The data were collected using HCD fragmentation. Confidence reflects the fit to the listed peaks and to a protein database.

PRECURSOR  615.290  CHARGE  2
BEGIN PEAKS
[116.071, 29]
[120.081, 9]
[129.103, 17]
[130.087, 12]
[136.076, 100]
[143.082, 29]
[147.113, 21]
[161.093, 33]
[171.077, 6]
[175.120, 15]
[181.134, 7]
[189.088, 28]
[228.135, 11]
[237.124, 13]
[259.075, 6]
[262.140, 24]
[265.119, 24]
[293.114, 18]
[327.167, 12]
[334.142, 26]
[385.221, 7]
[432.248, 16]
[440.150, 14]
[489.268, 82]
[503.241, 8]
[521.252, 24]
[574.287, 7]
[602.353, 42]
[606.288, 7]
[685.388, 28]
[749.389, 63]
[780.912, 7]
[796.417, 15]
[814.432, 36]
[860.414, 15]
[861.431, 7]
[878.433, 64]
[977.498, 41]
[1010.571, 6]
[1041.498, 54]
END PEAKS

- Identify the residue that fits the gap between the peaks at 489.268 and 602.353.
  Peak-to-peak difference 113.085; matches leucine or isoleucine (L/I), residue mass 113.084.

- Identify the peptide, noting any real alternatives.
  STYEM(+15.99)IGGLDK
Confidence in the match: 0.99

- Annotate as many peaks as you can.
  y1-H2O = 129.103, y1-NH3 = 130.087, imm Y = 136.076, y1 = 147.113, a2 = 161.093, b2-H2O = 171.077, b2 = 189.088, int(IGG) = 228.135, int(TY-CO) = 237.124, y2 = 262.140, int(TY) = 265.119, int(YE) = 293.114, b3-H2O = 334.142, y4 = 432.248, int(YEM(+15.99)) = 440.150, y5 = 489.268, y9++ = 521.252, y6 = 602.353, precursor-H2O++ = 606.288, y7-CH4SO = 685.388, y7 = 749.389, y8-CH4SO = 814.432, y8-H2O = 860.414, y8 = 878.433, y9-CH4SO = 977.498, y9 = 1041.498

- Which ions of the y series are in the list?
  y1, y2, y4, y5, y6, y7, y8 and y9.